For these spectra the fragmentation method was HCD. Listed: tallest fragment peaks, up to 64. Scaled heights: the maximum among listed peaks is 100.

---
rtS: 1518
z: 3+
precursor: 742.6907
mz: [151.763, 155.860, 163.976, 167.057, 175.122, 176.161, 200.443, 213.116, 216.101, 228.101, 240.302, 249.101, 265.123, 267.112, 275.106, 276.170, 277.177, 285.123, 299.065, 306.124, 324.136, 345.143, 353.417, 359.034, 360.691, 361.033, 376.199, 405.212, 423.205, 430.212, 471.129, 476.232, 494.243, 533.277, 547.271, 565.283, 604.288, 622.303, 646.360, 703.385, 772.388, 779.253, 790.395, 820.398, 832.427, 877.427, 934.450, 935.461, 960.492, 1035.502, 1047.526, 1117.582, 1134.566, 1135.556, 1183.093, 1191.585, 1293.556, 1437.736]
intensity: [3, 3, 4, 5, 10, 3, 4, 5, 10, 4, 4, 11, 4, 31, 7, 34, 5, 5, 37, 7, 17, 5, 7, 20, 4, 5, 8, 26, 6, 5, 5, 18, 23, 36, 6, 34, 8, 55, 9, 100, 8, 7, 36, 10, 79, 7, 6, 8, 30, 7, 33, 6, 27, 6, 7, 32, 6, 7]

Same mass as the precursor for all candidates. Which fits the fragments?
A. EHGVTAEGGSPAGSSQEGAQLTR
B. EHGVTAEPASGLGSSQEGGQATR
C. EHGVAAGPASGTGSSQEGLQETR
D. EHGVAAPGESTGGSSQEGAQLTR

C, that is, EHGVAAGPASGTGSSQEGLQETR.

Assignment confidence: high
What each peak is: 703.385 is y6+; 832.427 is y7+; 622.303 is b7+; 533.277 is y4+; 790.395 is b9+; 276.170 is y2+; 565.283 is b6+; 1047.526 is y9+; 1191.585 is y11+; 267.112 is b2+; 960.492 is y8+; 1134.566 is y10+; 405.212 is y3+; 494.243 is b5+; 476.232 is b5-H2O+; 324.136 is b3+; 249.101 is b2-H2O+; 216.101 is int(SQ); 175.122 is y1+; 646.360 is y5+; 604.288 is b7-H2O+; 772.388 is b9-H2O+; 1035.502 is b12+; 877.427 is b10+; 306.124 is b3-H2O+; 423.205 is b4+; 547.271 is b6-H2O+; 934.450 is b11+; 345.143 is int(SQE); 430.212 is b10-H2O++